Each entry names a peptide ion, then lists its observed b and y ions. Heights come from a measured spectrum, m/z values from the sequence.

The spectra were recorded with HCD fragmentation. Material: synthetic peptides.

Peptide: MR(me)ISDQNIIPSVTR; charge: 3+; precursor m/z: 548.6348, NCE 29
  peak_mz:175.119, h:2, assignment:y(1)
  peak_mz:280.164, h:15, assignment:y(5)²⁺
  peak_mz:302.165, h:1, assignment:b(2)
  peak_mz:336.706, h:2, assignment:y(6)²⁺
  peak_mz:373.187, h:3, assignment:b(6)²⁺
  peak_mz:375.235, h:1, assignment:y(3)
  peak_mz:430.208, h:15, assignment:b(7)²⁺
  peak_mz:462.267, h:4, assignment:y(4)
  peak_mz:486.750, h:7, assignment:b(8)²⁺
  peak_mz:543.292, h:2, assignment:b(9)²⁺
  peak_mz:559.320, h:100, assignment:y(5)
  peak_mz:617.308, h:5, assignment:b(5)
  peak_mz:672.404, h:23, assignment:y(6)
  peak_mz:745.366, h:9, assignment:b(6)
  peak_mz:785.488, h:3, assignment:y(7)
  peak_mz:859.409, h:40, assignment:b(7)
  peak_mz:972.493, h:24, assignment:b(8)
  peak_mz:1085.577, h:5, assignment:b(9)

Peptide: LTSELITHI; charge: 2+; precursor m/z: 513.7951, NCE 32
  peak_mz:132.102, h:3, assignment:y(1)
  peak_mz:215.139, h:56, assignment:b(2)
  peak_mz:269.161, h:95, assignment:y(2)
  peak_mz:302.171, h:2, assignment:b(3)
  peak_mz:370.208, h:94, assignment:y(3)
  peak_mz:431.214, h:14, assignment:b(4)
  peak_mz:448.248, h:3, assignment:b(8)²⁺
  peak_mz:457.253, h:2, assignment:y(8)²⁺
  peak_mz:483.293, h:40, assignment:y(4)
  peak_mz:544.298, h:10, assignment:b(5)
  peak_mz:596.377, h:45, assignment:y(5)
  peak_mz:725.419, h:20, assignment:y(6)
  peak_mz:758.429, h:1, assignment:b(7)
  peak_mz:812.451, h:100, assignment:y(7)
  peak_mz:895.488, h:7, assignment:b(8)
  peak_mz:913.499, h:41, assignment:y(8)

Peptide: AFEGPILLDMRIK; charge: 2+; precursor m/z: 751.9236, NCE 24
  peak_mz:147.113, h:17, assignment:y(1)
  peak_mz:219.113, h:30, assignment:b(2)
  peak_mz:260.197, h:6, assignment:y(2)
  peak_mz:348.155, h:9, assignment:b(3)
  peak_mz:405.177, h:8, assignment:b(4)
  peak_mz:416.298, h:2, assignment:y(3)
  peak_mz:547.338, h:46, assignment:y(4)
  peak_mz:549.839, h:37, assignment:y(9)²⁺
  peak_mz:578.350, h:100, assignment:y(10)²⁺
  peak_mz:615.314, h:12, assignment:b(6)
  peak_mz:642.871, h:78, assignment:y(11)²⁺
  peak_mz:662.365, h:33, assignment:y(5)
  peak_mz:716.405, h:13, assignment:y(12)²⁺
  peak_mz:728.398, h:17, assignment:b(7)
  peak_mz:775.449, h:49, assignment:y(6)
  peak_mz:841.482, h:12, assignment:b(8)
  peak_mz:888.534, h:35, assignment:y(7)
  peak_mz:956.509, h:16, assignment:b(9)
  peak_mz:1001.618, h:3, assignment:y(8)
  peak_mz:1098.670, h:37, assignment:y(9)
  peak_mz:1155.692, h:31, assignment:y(10)
  peak_mz:1284.734, h:15, assignment:y(11)

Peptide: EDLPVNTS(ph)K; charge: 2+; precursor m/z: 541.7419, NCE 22
  peak_mz:147.113, h:2, assignment:y(1)
  peak_mz:245.077, h:33, assignment:b(2)
  peak_mz:314.111, h:2, assignment:y(2)
  peak_mz:358.161, h:15, assignment:b(3)
  peak_mz:363.165, h:55, assignment:y(6)²⁺
  peak_mz:415.159, h:4, assignment:y(3)
  peak_mz:419.707, h:8, assignment:y(7)²⁺
  peak_mz:529.202, h:18, assignment:y(4)
  peak_mz:554.282, h:1, assignment:b(5)
  peak_mz:725.323, h:100, assignment:y(6)
  peak_mz:838.407, h:9, assignment:y(7)
  peak_mz:953.434, h:2, assignment:y(8)

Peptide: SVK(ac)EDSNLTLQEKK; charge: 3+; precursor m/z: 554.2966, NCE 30
  peak_mz:147.113, h:4, assignment:y(1)
  peak_mz:187.108, h:15, assignment:b(2)
  peak_mz:275.208, h:9, assignment:y(2)
  peak_mz:323.200, h:2, assignment:y(5)²⁺
  peak_mz:357.213, h:10, assignment:b(3)
  peak_mz:373.724, h:4, assignment:y(6)²⁺
  peak_mz:404.250, h:5, assignment:y(3)
  peak_mz:486.256, h:5, assignment:b(4)
  peak_mz:530.803, h:5, assignment:y(9)²⁺
  peak_mz:532.309, h:10, assignment:y(4)
  peak_mz:588.317, h:9, assignment:y(10)²⁺
  peak_mz:601.283, h:2, assignment:b(5)
  peak_mz:645.393, h:15, assignment:y(5)
  peak_mz:652.838, h:25, assignment:y(11)²⁺
  peak_mz:688.315, h:2, assignment:b(6)
  peak_mz:737.891, h:100, assignment:y(12)²⁺
  peak_mz:746.441, h:31, assignment:y(6)
  peak_mz:787.425, h:2, assignment:y(13)²⁺
  peak_mz:802.358, h:5, assignment:b(7)
  peak_mz:859.525, h:7, assignment:y(7)
  peak_mz:915.442, h:2, assignment:b(8)
  peak_mz:973.568, h:4, assignment:y(8)
  peak_mz:1060.600, h:5, assignment:y(9)
  peak_mz:1175.627, h:10, assignment:y(10)
  peak_mz:1304.669, h:2, assignment:y(11)

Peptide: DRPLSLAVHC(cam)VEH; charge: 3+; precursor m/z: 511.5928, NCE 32
  peak_mz:156.077, h:100, assignment:y(1)
  peak_mz:272.135, h:10, assignment:b(2)
  peak_mz:285.119, h:7, assignment:y(2)
  peak_mz:341.142, h:36, assignment:y(5)²⁺
  peak_mz:377.216, h:4, assignment:b(7)²⁺
  peak_mz:384.188, h:4, assignment:y(3)
  peak_mz:390.677, h:10, assignment:y(6)²⁺
  peak_mz:426.195, h:4, assignment:y(7)²⁺
  peak_mz:482.272, h:2, assignment:b(4)
  peak_mz:482.737, h:2, assignment:y(8)²⁺
  peak_mz:495.280, h:11, assignment:b(9)²⁺
  peak_mz:544.218, h:23, assignment:y(4)
  peak_mz:569.304, h:16, assignment:b(5)
  peak_mz:575.295, h:17, assignment:b(10)²⁺
  peak_mz:624.830, h:8, assignment:b(11)²⁺
  peak_mz:631.322, h:6, assignment:y(11)²⁺
  peak_mz:681.277, h:24, assignment:y(5)
  peak_mz:689.351, h:23, assignment:b(12)²⁺
  peak_mz:753.425, h:35, assignment:b(7)
  peak_mz:780.346, h:6, assignment:y(6)
  peak_mz:851.383, h:3, assignment:y(7)
  peak_mz:852.494, h:24, assignment:b(8)
  peak_mz:1051.499, h:2, assignment:y(9)

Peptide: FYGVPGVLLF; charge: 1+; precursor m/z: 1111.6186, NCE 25
  peak_mz:279.170, h:1, assignment:y(2)
  peak_mz:311.139, h:3, assignment:b(2)
  peak_mz:368.160, h:9, assignment:b(3)
  peak_mz:392.254, h:1, assignment:y(3)
  peak_mz:467.229, h:6, assignment:b(4)
  peak_mz:548.344, h:5, assignment:y(5)
  peak_mz:564.282, h:4, assignment:b(5)
  peak_mz:621.303, h:7, assignment:b(6)
  peak_mz:645.397, h:100, assignment:y(6)
  peak_mz:720.372, h:16, assignment:b(7)
  peak_mz:744.465, h:2, assignment:y(7)
  peak_mz:833.456, h:19, assignment:b(8)
  peak_mz:946.540, h:22, assignment:b(9)

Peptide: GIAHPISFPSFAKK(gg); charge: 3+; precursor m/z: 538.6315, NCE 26
  peak_mz:171.113, h:1, assignment:b(2)
  peak_mz:261.156, h:5, assignment:y(1)
  peak_mz:304.182, h:3, assignment:y(4)²⁺
  peak_mz:338.692, h:3, assignment:b(7)²⁺
  peak_mz:379.209, h:13, assignment:b(4)
  peak_mz:389.251, h:5, assignment:y(2)
  peak_mz:396.224, h:100, assignment:y(6)²⁺
  peak_mz:412.227, h:6, assignment:b(8)²⁺
  peak_mz:460.288, h:15, assignment:y(3)
  peak_mz:460.753, h:6, assignment:b(9)²⁺
  peak_mz:469.758, h:6, assignment:y(7)²⁺
  peak_mz:476.262, h:2, assignment:b(5)
  peak_mz:504.269, h:2, assignment:b(10)²⁺
  peak_mz:589.346, h:6, assignment:b(6)
  peak_mz:607.356, h:24, assignment:y(4)
  peak_mz:618.343, h:4, assignment:y(10)²⁺
  peak_mz:676.378, h:33, assignment:b(7)
  peak_mz:677.369, h:11, assignment:b(13)²⁺
  peak_mz:686.872, h:2, assignment:y(11)²⁺
  peak_mz:694.388, h:39, assignment:y(5)
  peak_mz:778.933, h:3, assignment:y(13)²⁺
  peak_mz:791.441, h:41, assignment:y(6)
  peak_mz:823.446, h:68, assignment:b(8)
  peak_mz:1007.531, h:4, assignment:b(10)
  peak_mz:1025.542, h:1, assignment:y(8)

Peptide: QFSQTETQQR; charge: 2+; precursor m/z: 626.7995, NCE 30
  peak_mz:175.119, h:10, assignment:y(1)
  peak_mz:276.134, h:14, assignment:b(2)
  peak_mz:303.178, h:11, assignment:y(2)
  peak_mz:363.166, h:12, assignment:b(3)
  peak_mz:431.236, h:14, assignment:y(3)
  peak_mz:532.284, h:46, assignment:y(4)
  peak_mz:592.273, h:5, assignment:b(5)
  peak_mz:661.326, h:41, assignment:y(5)
  peak_mz:762.374, h:81, assignment:y(6)
  peak_mz:890.433, h:26, assignment:y(7)
  peak_mz:977.465, h:100, assignment:y(8)
  peak_mz:1124.533, h:9, assignment:y(9)

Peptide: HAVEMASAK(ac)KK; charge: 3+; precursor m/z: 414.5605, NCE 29
  peak_mz:147.113, h:5, assignment:y(1)
  peak_mz:209.103, h:30, assignment:b(2)
  peak_mz:219.111, h:3, assignment:b(4)²⁺
  peak_mz:223.160, h:2, assignment:y(3)²⁺
  peak_mz:258.679, h:8, assignment:y(4)²⁺
  peak_mz:275.208, h:16, assignment:y(2)
  peak_mz:302.195, h:28, assignment:y(5)²⁺
  peak_mz:308.172, h:20, assignment:b(3)
  peak_mz:320.150, h:2, assignment:b(6)²⁺
  peak_mz:337.713, h:11, assignment:y(6)²⁺
  peak_mz:363.666, h:2, assignment:b(7)²⁺
  peak_mz:403.234, h:5, assignment:y(7)²⁺
  peak_mz:437.214, h:100, assignment:b(4)
  peak_mz:445.313, h:20, assignment:y(3)
  peak_mz:467.755, h:3, assignment:y(8)²⁺
  peak_mz:516.350, h:29, assignment:y(4)
  peak_mz:552.808, h:7, assignment:y(10)²⁺
  peak_mz:568.255, h:54, assignment:b(5)
  peak_mz:603.382, h:69, assignment:y(5)
  peak_mz:639.292, h:15, assignment:b(6)
  peak_mz:674.420, h:35, assignment:y(6)
  peak_mz:726.324, h:2, assignment:b(7)
  peak_mz:805.460, h:8, assignment:y(7)
  peak_mz:934.503, h:5, assignment:y(8)

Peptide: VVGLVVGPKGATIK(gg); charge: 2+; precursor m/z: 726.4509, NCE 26
  peak_mz:199.144, h:12, assignment:b(2)
  peak_mz:256.166, h:23, assignment:b(3)
  peak_mz:261.156, h:100, assignment:y(1)
  peak_mz:369.250, h:63, assignment:b(4)
  peak_mz:374.240, h:24, assignment:y(2)
  peak_mz:468.318, h:55, assignment:b(5)
  peak_mz:475.287, h:7, assignment:y(3)
  peak_mz:542.330, h:5, assignment:y(10)²⁺
  peak_mz:567.386, h:15, assignment:b(6)
  peak_mz:598.872, h:9, assignment:y(11)²⁺
  peak_mz:603.346, h:4, assignment:y(5)
  peak_mz:624.408, h:7, assignment:b(7)
  peak_mz:627.382, h:22, assignment:y(12)²⁺
  peak_mz:676.917, h:7, assignment:y(13)²⁺
  peak_mz:828.494, h:32, assignment:y(7)
  peak_mz:885.515, h:91, assignment:y(8)
  peak_mz:977.614, h:8, assignment:b(11)
  peak_mz:984.584, h:80, assignment:y(9)
  peak_mz:1078.662, h:20, assignment:b(12)
  peak_mz:1083.652, h:38, assignment:y(10)
  peak_mz:1191.746, h:41, assignment:b(13)
  peak_mz:1253.758, h:18, assignment:y(12)